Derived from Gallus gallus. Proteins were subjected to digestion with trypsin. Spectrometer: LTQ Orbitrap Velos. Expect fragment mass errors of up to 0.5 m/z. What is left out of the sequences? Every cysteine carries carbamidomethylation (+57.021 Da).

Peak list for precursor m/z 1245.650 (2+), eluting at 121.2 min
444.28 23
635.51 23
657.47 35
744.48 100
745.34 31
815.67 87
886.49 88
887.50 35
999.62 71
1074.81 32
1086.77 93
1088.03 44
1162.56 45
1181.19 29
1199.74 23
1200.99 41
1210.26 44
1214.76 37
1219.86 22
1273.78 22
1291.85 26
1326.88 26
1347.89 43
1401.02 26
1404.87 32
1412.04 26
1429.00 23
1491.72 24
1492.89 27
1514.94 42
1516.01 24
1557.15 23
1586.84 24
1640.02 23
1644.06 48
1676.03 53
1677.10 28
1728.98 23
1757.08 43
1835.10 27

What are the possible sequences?
MMISTAVIEDAELSLAASNVGLVR (very strong)

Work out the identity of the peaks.
444.28 = y4, 657.47 = y6, 744.48 = y7, 815.67 = y8, 886.49 = y9, 999.62 = y10, 1086.77 = y11, 1199.74 = y12, 1514.94 = y15, 1644.06 = y16, 1757.08 = y17, 635.51 = b6, 1162.56 = b11, 1291.85 = b12, 1404.87 = b13, 1491.72 = b14, 1676.03 = b16, 1273.78 = b12-H2O, 1586.84 = b15-H2O, 1728.98 = b17-H2O, 745.34 = y7 M+1, 887.50 = y9 M+1, 1492.89 = b14 M+1, 1516.01 = y15 M+1, 1677.10 = b16 M+1

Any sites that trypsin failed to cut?
Count: 0.

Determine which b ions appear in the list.
b6, b11, b12, b13, b14 and b16.

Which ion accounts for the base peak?
m/z 744.48 is assigned as y7, that is, the last 7 residues (SNVGLVR), charge 1+.

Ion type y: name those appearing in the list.
y4, y6, y7, y8, y9, y10, y11, y12, y15, y16 and y17.